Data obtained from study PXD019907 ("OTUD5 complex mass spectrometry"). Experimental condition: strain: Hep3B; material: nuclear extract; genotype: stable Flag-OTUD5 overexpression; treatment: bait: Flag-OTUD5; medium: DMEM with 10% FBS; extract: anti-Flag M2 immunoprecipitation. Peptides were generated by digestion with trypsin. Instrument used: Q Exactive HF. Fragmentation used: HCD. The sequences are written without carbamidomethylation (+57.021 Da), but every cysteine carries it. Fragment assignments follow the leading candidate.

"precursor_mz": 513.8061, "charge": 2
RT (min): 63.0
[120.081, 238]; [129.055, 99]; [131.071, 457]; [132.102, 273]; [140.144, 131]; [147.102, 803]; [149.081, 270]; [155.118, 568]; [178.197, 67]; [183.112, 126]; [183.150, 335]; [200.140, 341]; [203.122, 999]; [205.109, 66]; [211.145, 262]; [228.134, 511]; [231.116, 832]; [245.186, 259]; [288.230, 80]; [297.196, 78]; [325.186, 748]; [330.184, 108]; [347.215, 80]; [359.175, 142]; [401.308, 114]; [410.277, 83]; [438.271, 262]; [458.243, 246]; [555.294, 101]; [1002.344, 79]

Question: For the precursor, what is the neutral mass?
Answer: 1025.598 Da, where the mass equals 2 times (m/z − 1.00728).

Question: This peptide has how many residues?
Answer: Peptide length = 9 residues.

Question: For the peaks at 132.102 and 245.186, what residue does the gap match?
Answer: Measured gap 113.084 versus residue mass 113.084: a match to leucine or isoleucine (L/I).

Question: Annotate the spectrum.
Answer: 132.102 = y1+; 245.186 = y2+; 231.116 = b2+; 330.184 = b3+; 458.243 = b4+; 555.294 = b5+; 203.122 = a2+; 325.186 = int. VQP; 359.175 = int. MVQ; 438.271 = int. VQPI

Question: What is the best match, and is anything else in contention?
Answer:
* VMVQPINLI (prob. 99%)

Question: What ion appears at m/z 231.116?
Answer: The signal at m/z 231.116 is annotated b2+: the first 2 residues (VM), charge 1+.

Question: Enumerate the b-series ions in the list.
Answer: b2, b3, b4 and b5.

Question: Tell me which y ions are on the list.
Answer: y1 and y2.

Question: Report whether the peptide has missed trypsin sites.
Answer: None present.